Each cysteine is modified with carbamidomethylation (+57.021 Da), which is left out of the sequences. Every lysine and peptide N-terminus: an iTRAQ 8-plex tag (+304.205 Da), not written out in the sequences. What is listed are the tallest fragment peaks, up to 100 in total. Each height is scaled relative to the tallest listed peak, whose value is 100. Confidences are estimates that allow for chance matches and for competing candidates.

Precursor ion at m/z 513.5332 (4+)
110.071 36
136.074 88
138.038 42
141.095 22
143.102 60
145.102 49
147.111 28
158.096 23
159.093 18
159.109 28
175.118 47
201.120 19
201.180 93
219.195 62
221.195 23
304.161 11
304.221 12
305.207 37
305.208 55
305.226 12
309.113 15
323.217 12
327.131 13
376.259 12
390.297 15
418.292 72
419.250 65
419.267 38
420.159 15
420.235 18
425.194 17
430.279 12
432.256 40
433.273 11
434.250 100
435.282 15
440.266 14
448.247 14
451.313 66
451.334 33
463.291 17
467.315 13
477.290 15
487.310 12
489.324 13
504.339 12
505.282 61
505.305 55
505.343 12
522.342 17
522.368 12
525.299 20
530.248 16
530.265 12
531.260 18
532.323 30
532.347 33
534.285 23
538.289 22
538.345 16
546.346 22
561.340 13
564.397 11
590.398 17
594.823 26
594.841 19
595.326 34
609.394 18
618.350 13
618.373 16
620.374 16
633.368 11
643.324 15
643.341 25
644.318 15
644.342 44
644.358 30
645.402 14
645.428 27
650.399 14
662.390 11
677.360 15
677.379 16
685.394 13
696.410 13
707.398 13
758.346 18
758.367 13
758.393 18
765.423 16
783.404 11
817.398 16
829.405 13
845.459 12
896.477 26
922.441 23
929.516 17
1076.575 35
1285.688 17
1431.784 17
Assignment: LSN[+0.9840]GSVLFQRPDSLGR
How sure: strong, 85%
Next best: anything else, very weak, 15%
PTMs: deamidation on N3; Molecular formula: C82[13C]7H147N26[15N]O28; Calculated mass: 2050.1114 Da; Intensity explained: 16%; Cleavages seen: 9 of 15; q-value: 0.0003; Order taken from the database: S2-N3, F8-R10, P11-D12, S13-G15
Interpreted peaks: b1 418.292 | y1 175.118 | y6 644.342 | y4 432.256 | y10²⁺ 13C 595.326 | y11²⁺ 644.358 | y10²⁺ 594.823 | y9²⁺ 538.289 | y13 1431.784 | b4 677.379 | a1 390.297 | y5-NH3 530.265 | b6-H2O 845.459 | b2-H2O 487.310 | y7-NH3 783.404

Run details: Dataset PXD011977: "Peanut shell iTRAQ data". organism=Arachis hypogaea. Sample conditions: run type: fraction series; material: shell; extract: high-pH reversed-phase peptide fraction; itraq channels: mixed treatment conditions. The protein sample was treated with trypsin for digestion. Mass spectrometer used: TripleTOF 5600.